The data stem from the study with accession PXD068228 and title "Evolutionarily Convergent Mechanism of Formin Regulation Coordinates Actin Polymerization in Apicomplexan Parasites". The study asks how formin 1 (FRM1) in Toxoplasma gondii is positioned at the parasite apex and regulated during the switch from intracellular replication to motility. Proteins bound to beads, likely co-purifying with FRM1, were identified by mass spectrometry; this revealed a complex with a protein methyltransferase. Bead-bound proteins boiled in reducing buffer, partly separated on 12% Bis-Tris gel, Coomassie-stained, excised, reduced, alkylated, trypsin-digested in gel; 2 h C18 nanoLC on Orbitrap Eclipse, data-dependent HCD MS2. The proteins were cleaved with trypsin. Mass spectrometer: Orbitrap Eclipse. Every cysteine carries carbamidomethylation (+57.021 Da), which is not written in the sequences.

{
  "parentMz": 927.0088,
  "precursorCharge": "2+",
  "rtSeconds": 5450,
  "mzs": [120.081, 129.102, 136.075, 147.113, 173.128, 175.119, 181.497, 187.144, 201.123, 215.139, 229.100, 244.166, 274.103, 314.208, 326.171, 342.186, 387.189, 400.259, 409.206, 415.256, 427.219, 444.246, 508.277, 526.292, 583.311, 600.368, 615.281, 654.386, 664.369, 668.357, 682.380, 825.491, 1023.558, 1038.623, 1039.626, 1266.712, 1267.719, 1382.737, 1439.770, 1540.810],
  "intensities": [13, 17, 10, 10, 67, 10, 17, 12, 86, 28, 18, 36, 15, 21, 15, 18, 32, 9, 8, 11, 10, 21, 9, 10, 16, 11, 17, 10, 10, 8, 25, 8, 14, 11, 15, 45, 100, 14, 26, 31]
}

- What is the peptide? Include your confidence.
  1. TVITGDPMLPIDTVGVPK - very high

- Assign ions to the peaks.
    147.11 y1
  244.17 y2
  400.26 y4
  600.37 y6
  1038.62 y10
  1266.71 y12
  201.12 b2
  314.21 b3
  415.26 b4
  129.10 y1-H2O
  173.13 a2
  274.10 internal TGD
  326.17 internal PID
  342.19 internal PML
  387.19 internal ITGD
  427.22 internal PIDT
  526.29 internal PIDTV
  583.31 internal PIDTVG

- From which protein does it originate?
  DNA-directed RNA polymerase subunit (POLR2A, S8EXC5), residues 358 to 375.

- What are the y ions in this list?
  y1, y2, y4, y6, y10 and y12.

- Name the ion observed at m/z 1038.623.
  You are looking at y10 at m/z 1038.623, which corresponds to the last 10 residues (LPIDTVGVPK), charge 1+.